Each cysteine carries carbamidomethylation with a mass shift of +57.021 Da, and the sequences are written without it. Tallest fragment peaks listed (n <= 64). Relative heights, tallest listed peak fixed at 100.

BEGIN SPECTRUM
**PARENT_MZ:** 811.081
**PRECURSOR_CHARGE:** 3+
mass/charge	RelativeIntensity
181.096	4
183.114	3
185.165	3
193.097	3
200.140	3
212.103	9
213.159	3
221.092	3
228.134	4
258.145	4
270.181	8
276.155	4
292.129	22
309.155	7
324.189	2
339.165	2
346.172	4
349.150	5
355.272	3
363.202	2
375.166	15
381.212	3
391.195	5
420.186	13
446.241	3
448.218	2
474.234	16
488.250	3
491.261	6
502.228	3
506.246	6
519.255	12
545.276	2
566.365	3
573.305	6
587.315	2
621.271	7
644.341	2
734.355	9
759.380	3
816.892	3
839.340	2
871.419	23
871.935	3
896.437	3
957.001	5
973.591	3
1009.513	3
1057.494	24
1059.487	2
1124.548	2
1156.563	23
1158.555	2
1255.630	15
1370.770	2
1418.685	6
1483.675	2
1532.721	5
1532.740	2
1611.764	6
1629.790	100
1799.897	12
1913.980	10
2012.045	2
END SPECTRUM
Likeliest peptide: AGYQVIGLPNYVVWHIDTEEK
Conf.: 99%
Could also be: none
Theoretical neutral mass: 2430.2220 Da | Explained intensity: 82% | Cleavages seen: 16 of 20 | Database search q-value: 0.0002 | Protein's organism: Sordaria macrospora | Observed mass: 2430.221 Da
Fragment matches: y13 = 1629.790; y8 = 1057.494; y9 = 1156.563; y7 = 871.419; b3 = 292.129; int. PNYV = 474.234; y10 = 1255.630; int. PNY = 375.166; b4 = 420.186; b5 = 519.255; y15 = 1799.897; int. PN = 212.103; y6 = 734.355; int. VIG = 270.181; y5 = 621.271; y4 = 506.246; a5 = 491.261; int. PNYVV = 573.305; y11 = 1418.685; int. YQV = 391.195; int. GYQ = 349.150; y16^2 = 957.001; y2 = 276.155; y2-H2O = 258.145; int. QV = 228.134; int. LPNY = 488.250; int. QV-CO = 200.140; y14^2 = 871.935; int. PNYVVW = 759.380; int. GY-CO = 193.097; int. GY = 221.092; int. VI = 213.159; b5-NH3 = 502.228; int. VI-CO = 185.165; y17 = 2012.045; y12 = 1532.740; int. GYQV = 448.218

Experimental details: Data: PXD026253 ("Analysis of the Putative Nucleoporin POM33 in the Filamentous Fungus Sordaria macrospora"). Sample organism: Sordaria macrospora. Sample conditions: material: mycelium; medium: biomalt maize medium (BMM), liquid; time: 3 days growth; extract: anti-TagRFP-T pulldown, in-gel tryptic digest. Protease for the digest: trypsin. Measurements were performed with Q Exactive HF as the instrument. The peak lists were processed by MaxQuant, which moves fragments of known charge to their 1+ m/z.